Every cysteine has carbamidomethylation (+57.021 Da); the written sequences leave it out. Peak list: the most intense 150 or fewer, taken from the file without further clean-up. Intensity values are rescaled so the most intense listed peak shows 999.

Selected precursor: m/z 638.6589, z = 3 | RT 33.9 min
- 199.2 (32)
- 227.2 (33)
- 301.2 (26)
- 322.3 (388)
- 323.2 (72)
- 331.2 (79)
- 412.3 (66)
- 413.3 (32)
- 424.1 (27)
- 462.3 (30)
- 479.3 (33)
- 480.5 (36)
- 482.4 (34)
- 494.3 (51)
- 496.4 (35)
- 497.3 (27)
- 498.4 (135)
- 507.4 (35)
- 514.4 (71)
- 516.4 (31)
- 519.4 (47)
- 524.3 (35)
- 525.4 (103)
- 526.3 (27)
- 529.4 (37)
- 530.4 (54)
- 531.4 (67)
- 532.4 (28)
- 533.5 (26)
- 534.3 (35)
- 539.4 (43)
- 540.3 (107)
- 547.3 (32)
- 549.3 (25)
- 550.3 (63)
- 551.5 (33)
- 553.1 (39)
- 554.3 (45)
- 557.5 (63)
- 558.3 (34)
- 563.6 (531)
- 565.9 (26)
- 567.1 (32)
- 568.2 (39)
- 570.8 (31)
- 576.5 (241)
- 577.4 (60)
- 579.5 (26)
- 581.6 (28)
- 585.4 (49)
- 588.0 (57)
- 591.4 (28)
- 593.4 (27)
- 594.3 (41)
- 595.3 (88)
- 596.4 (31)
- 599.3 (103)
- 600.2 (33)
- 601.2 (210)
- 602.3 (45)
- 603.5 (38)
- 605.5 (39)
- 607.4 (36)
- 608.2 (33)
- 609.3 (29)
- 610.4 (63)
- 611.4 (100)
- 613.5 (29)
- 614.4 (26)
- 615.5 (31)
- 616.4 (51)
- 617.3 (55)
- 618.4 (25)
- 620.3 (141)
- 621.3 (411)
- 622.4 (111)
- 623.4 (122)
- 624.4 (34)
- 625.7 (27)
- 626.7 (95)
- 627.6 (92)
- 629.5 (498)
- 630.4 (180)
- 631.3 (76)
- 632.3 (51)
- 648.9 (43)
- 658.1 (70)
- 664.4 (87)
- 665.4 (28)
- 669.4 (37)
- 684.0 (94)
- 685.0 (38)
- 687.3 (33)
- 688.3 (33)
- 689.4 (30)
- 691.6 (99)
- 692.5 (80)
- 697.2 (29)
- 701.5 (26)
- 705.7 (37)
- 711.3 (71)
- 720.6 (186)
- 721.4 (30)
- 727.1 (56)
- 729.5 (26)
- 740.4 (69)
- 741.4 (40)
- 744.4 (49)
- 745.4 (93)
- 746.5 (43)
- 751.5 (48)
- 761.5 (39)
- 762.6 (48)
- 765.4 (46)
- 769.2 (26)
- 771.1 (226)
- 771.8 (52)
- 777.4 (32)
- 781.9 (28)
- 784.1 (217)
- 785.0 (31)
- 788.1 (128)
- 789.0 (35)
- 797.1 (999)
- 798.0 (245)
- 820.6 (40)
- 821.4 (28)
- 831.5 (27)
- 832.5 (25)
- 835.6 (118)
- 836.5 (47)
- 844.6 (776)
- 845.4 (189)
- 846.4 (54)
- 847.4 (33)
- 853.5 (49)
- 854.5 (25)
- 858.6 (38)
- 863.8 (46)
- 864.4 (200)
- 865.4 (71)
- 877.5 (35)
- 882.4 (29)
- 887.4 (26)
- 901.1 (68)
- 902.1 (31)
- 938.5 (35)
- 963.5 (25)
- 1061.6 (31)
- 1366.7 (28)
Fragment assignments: 227.2 [b2] | 322.3 [y2] | 494.3 [y4] | 563.6 [y16+++] | 576.5 [b11-H2O++] | 601.2 [y17+++] | 623.4 [y12++] | 669.4 [b6] | 691.6 [y13++] | 720.6 [y14++] | 740.4 [b7] | 741.4 [b7 iso1] | 745.4 [y7] | 746.5 [y7 iso1] | 771.1 [y15++] | 788.1 [b16-H2O++] | 797.1 [b16++] | 835.6 [y16-H2O++ or b8-H2O] | 844.6 [y16++] | 853.5 [b8] | 854.5 [b8 iso1] | 1061.6 [y10]
What it could be: {"ILFTGHALSQTGGHGDFR": "99%"}
Chemical formula: C85H128N26O25; Calculated mass: 1912.9544 Da; Explained intensity: 37%; Bond coverage: 11 of 17; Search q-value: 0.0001; Organism: Chlamydomonas reinhardtii; Precursor neutral mass: 1912.955 Da

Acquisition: The sample was prepared from Chlamydomonas reinhardtii. Conditions of this sample: run type: fraction series; material: whole cells; fraction: 50. The peptides come from proteins digested with trypsin. Fragmentation mode: CID. Low-resolution MS/MS; allow 0.5 m/z on fragment masses.